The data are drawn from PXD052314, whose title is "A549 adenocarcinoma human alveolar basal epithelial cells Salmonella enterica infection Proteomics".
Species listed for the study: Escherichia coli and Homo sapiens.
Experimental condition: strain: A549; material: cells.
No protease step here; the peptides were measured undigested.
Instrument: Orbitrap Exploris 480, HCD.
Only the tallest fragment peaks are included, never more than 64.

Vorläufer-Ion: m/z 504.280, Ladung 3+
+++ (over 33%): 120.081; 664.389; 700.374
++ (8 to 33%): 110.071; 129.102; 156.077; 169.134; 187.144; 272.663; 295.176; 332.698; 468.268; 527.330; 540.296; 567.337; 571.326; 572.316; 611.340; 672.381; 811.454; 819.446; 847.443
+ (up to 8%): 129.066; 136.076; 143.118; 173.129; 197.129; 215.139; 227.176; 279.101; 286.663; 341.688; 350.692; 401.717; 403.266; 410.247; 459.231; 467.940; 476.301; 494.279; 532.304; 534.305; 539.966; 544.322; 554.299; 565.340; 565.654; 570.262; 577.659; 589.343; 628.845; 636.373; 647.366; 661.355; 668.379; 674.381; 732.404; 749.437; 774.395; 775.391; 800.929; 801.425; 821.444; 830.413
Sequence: SSRAGLQFPVGRVH
P(correct): 0.99
Modified residues: none
Chemical formula: C66H107N23O18
Calculated mass: 1509.8164 Da
Bonds covered: 8 of 13
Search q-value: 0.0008
Precursor neutral mass: 1509.818 Da
Peaks accounted for:
110.071  Imm-H
120.081  Imm-F
129.066  int(AG)
156.077  y1
169.134  int(PV-CO)
197.129  int(PV)
286.663  b6++
332.698  y6++
341.688  b7-H2O++
350.692  b7++
459.231  b5
468.268  y4
544.322  a6
554.299  b6-H2O
567.337  y5
572.316  b6
628.845  b12++
647.366  y6-NH3
664.389  y6
672.381  a7
700.374  b7
811.454  y7
819.446  a8
830.413  b8-NH3
847.443  b8